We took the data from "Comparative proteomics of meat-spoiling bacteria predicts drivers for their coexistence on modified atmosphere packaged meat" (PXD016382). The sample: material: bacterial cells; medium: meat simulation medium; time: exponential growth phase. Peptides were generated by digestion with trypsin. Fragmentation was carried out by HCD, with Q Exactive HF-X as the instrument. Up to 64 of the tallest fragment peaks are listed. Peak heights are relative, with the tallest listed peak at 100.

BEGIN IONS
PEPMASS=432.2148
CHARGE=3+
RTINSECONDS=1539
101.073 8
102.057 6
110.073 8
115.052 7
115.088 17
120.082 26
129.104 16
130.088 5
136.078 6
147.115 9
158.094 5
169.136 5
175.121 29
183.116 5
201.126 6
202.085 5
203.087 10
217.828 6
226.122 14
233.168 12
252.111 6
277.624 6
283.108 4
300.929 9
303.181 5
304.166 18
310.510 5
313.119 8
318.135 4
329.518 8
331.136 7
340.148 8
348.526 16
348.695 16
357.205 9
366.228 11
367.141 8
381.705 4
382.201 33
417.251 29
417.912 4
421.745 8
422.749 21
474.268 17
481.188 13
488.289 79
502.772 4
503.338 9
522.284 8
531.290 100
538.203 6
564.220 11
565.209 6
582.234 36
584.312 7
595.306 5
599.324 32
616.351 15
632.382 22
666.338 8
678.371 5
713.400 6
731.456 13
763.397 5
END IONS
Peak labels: [(175.121, "y1 +R"), (304.166, "y2 +E"), (417.251, "y3 +I"), (488.289, "y4 +A"), (616.351, "y5 +Q"), (713.400, "y6 +P"), (357.205, "y6^2"), (367.141, "b3 +DNH"), (481.188, "b4 +N"), (582.234, "b5 +T"), (340.148, "b6^2 +P"), (158.094, "y1-17"), (599.324, "y5-17"), (348.695, "y6-17^2"), (564.220, "b5-18"), (565.209, "b5-17"), (283.108, "b5-17^2"), (202.085, "a2"), (101.073, "imm Q"), (102.057, "imm E"), (110.073, "imm H")]
Match: DNHNTPQAIER
Reliability: 99%
Modifications: none
Chemical formula: C52H83N19O20
Bond coverage: 8 of 10
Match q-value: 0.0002
From protein: GNAT family N-acetyltransferase (RAK27_00005, A0AAW9JWF8)
Protein's organism: Carnobacterium maltaromaticum
Measured neutral mass: 1293.623 Da
Stretches of unproven order: D1-H3